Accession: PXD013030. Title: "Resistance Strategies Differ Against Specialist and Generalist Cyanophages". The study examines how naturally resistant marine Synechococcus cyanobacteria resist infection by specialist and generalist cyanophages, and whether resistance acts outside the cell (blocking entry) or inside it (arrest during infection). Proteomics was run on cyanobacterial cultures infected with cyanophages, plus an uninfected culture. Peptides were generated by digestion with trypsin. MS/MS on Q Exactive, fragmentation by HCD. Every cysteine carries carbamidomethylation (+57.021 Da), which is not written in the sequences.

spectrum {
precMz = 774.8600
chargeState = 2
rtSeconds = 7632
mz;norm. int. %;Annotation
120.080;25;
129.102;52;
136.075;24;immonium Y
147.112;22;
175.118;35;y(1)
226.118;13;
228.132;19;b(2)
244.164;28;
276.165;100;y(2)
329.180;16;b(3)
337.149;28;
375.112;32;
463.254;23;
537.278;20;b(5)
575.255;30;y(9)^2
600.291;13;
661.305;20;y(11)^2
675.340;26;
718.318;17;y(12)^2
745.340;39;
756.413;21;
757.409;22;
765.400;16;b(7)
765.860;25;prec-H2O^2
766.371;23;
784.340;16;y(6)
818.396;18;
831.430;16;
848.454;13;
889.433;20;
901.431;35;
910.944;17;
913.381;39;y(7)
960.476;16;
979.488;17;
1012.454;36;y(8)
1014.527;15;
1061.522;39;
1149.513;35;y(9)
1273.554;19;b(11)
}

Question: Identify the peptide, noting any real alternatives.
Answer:
1. INTAHVEYETDTR (0.90)